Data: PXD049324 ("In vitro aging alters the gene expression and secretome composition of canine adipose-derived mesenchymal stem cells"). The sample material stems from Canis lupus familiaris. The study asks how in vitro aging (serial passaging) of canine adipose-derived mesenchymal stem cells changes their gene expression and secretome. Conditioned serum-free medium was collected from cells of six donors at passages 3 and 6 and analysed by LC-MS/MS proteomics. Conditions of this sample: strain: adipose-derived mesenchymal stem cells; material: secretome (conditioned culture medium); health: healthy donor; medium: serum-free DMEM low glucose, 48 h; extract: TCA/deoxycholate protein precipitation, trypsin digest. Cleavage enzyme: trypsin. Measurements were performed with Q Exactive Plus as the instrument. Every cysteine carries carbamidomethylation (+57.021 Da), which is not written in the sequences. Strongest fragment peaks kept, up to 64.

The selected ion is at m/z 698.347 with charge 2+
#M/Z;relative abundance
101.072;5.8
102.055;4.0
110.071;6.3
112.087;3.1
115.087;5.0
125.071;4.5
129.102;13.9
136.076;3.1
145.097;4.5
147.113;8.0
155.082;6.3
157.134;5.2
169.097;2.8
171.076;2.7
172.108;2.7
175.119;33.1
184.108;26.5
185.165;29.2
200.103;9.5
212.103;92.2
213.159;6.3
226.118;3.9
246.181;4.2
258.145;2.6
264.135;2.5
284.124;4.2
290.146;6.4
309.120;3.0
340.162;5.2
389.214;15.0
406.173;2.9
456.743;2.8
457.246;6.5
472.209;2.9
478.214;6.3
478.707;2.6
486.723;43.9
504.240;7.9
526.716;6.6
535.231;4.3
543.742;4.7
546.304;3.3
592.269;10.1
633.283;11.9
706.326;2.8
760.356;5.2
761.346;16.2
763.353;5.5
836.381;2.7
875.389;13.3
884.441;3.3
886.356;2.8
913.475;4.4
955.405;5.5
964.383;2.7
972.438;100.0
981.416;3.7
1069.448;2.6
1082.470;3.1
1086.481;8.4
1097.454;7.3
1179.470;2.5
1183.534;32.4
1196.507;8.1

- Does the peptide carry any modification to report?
  No modification to report.

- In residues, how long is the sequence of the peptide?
  Its length is 12 residues.

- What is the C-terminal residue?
  Arginine, i.e. R.

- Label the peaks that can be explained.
  101.07 is imm Q, 102.06 is imm E, 112.09 is imm R-NH3, 175.12 is y(1), 184.11 is internal-PN-CO, 185.17 is a(2), 212.10 is internal-PN, 213.16 is b(2), 290.15 is y(2), 340.16 is internal-PNQ, 389.21 is y(3), 478.21 is y(8)-NH3++, 486.72 is y(8)++, 504.24 is y(4), 535.23 is y(9)-NH3++, 543.74 is y(9)++, 592.27 is y(10)++, 633.28 is y(5), 761.35 is y(6), 875.39 is y(7), 955.41 is y(8)-NH3, 972.44 is y(8), 1069.45 is y(9)-NH3, 1086.48 is y(9), 1183.53 is y(10)

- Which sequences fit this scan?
  1) LVPNPNQEDVDR (very high, 99%)